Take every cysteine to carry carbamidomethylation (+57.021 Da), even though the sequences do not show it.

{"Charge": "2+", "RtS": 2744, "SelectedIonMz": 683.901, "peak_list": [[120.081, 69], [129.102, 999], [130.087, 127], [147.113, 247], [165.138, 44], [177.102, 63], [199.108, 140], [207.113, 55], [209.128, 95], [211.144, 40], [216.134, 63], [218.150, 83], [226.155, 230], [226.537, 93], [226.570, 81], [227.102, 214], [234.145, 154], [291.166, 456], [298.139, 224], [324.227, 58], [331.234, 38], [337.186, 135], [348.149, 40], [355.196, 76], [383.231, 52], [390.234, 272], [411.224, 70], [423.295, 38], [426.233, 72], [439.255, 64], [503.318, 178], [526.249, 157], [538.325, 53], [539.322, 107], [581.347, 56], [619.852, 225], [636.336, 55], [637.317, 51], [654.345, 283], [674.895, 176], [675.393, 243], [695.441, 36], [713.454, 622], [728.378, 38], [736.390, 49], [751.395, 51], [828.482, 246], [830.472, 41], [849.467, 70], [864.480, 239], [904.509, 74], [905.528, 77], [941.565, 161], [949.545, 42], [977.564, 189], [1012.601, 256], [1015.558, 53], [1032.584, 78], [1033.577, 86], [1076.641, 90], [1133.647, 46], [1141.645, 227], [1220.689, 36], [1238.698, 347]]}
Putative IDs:
1. KPEAIDPILVGSK: near certain
Molecular formula: C62H107N15O19 | Species: Fervidobacterium pennivorans | Neutral mass: 1365.787 Da | Order not shown by the fragments: none
Annotation: {"129.102": "y1-18", "130.087": "y1-17", "147.113": "y1", "199.108": "int. PE-28", "209.128": "b2-17", "211.144": "int. PI", "216.134": "y2-18", "226.155": "b2", "227.102": "int. PE", "234.145": "y2", "291.166": "y3", "298.139": "int. PEA", "324.227": "int. PIL", "337.186": "b3-18", "355.196": "b3", "390.234": "y4", "411.224": "int. PEAI", "423.295": "int. PILV", "426.233": "b4", "439.255": "int. IDPI", "503.318": "y5", "526.249": "int. PEAID", "539.322": "b5", "619.852": "y12^2+", "636.336": "b6-18", "637.317": "b6-17", "654.345": "b6", "674.895": "precursor-18^2+", "675.393": "precursor-17^2+", "695.441": "y7-18", "713.454": "y7", "751.395": "b7", "828.482": "y8", "864.480": "b8", "941.565": "y9", "977.564": "b9", "1012.601": "y10", "1076.641": "b10", "1133.647": "b11", "1141.645": "y11", "1220.689": "b12", "1238.698": "y12"}

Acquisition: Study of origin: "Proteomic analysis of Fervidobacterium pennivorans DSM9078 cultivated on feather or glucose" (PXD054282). Source organism: Fervidobacterium pennivorans DSM 9078. The sample: strain: DSM 9078; genome: CP003260. Digested with trypsin. Measured on Orbitrap Exploris 480.